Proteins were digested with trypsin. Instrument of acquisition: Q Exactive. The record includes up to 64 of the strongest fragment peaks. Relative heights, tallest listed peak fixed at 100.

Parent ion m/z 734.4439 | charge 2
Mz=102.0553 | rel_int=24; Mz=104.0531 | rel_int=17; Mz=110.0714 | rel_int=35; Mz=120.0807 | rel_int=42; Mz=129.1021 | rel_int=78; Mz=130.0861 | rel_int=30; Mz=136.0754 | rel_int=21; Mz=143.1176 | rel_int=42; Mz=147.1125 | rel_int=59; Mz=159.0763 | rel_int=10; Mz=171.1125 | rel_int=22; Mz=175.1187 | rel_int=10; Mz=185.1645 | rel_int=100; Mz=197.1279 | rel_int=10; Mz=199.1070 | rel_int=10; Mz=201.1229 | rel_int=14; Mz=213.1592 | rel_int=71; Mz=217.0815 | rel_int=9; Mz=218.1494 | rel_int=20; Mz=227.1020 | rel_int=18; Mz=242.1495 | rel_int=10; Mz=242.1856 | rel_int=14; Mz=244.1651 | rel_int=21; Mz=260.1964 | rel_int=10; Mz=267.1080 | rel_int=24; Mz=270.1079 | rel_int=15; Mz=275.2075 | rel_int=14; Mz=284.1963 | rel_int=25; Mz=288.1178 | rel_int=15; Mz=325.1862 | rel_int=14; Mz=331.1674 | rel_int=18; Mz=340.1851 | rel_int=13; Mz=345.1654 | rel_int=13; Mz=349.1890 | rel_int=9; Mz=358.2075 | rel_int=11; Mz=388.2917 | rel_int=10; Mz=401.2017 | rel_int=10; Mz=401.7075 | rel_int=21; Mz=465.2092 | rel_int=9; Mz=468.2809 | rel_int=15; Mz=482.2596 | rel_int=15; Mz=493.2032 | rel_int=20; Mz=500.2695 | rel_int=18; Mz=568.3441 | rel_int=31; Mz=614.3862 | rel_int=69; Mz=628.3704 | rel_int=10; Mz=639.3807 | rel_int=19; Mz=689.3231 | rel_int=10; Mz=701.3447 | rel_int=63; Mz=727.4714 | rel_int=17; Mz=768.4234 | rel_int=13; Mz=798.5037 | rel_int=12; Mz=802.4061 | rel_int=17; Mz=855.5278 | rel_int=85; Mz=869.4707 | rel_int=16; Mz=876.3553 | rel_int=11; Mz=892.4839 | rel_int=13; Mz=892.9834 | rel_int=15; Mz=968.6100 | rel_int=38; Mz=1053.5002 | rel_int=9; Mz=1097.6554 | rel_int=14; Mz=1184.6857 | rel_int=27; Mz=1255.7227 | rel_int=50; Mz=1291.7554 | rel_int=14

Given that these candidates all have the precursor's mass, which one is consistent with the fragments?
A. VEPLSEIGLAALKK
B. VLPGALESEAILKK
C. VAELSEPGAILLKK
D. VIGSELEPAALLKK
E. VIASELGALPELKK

Final answer: E, VIASELGALPELKK. b and y ions matched to peaks: 4 for A, 6 for B, 6 for C, 6 for D and 15 for E.

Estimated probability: 0.99
Peak identities:
- 102.0553: immonium E
- 129.1021: y1-H2O
- 130.0861: y1-NH3
- 143.1176: LG-CO internal
- 147.1125: y1
- 159.0763: AS internal
- 171.1125: LG internal
- 185.1645: a2
- 199.1070: PE-CO internal
- 213.1592: b2
- 217.0815: SE internal
- 227.1020: PE internal
- 242.1495: LGA internal
- 242.1856: LK internal
- 270.1079: ASE-H2O internal
- 275.2075: y2
- 284.1963: b3
- 288.1178: ASE internal
- 340.1851: LPE internal
- 388.2917: y3
- 401.2017: IASE internal
- 468.2809: PELK internal
- 482.2596: b5-H2O
- 500.2695: b5
- 614.3862: y5
- 628.3704: y12++
- 727.4714: y6
- 798.5037: y7
- 855.5278: y8
- 968.6100: y9
- 1097.6554: y10
- 1184.6857: y11
- 1255.7227: y12